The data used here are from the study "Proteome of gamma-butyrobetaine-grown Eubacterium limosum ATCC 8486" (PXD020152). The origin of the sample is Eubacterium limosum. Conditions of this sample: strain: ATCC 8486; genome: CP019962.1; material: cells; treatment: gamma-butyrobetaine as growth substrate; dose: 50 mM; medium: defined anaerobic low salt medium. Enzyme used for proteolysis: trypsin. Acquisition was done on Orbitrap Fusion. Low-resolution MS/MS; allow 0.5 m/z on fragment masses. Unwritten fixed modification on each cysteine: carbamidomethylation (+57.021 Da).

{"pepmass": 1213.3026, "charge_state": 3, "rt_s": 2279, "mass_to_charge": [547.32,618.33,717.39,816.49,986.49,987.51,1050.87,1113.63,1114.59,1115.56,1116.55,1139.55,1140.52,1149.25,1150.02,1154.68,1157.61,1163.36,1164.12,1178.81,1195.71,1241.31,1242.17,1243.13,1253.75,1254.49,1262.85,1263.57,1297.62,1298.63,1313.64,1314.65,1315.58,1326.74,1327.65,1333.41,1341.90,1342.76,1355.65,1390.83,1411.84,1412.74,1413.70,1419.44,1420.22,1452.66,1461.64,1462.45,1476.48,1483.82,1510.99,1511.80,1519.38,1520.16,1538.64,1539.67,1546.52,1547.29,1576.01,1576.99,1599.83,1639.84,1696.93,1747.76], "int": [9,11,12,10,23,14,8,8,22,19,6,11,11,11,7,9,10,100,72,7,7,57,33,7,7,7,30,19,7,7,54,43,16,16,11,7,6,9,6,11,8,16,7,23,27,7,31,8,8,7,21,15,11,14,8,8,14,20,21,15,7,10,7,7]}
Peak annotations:
547.32 → y5
618.33 → y6
717.39 → y7
816.49 → y8
986.49 → y10
1341.90 → y13
1412.74 → y14
1483.82 → y15
1163.36 → y24^2+
1241.31 → y25^2+
1297.62 → y26^2+
1333.41 → y27^2+
1390.83 → y28^2+
1419.44 → y29^2+
1519.38 → y31^2+
1576.01 → y32^2+
1157.61 → b12
1313.64 → b13
1538.64 → b16
1113.63 → b23^2+
1149.25 → b24^2+
1262.85 → b26^2+
1326.74 → b27^2+
1355.65 → b28^2+
1411.84 → b29^2+
1461.64 → b30^2+
1510.99 → b31^2+
1546.52 → b32^2+
1195.71 → y12-H2O
1139.55 → b12-H2O
1253.75 → b26-H2O^2+
1050.87 → y21^2+ or y32^3+
1114.59 → y11 or y23^2+
987.51 → y10 iso1
1314.65 → b13 iso1
1413.70 → y14 iso1
1539.67 → b16 iso1
Rank 1: ATDTVLSIGDAIRPGAN(deam)ADSLDAAQVQGLVVAGELTK [moderate, 75%]; else something else [very low, 25%]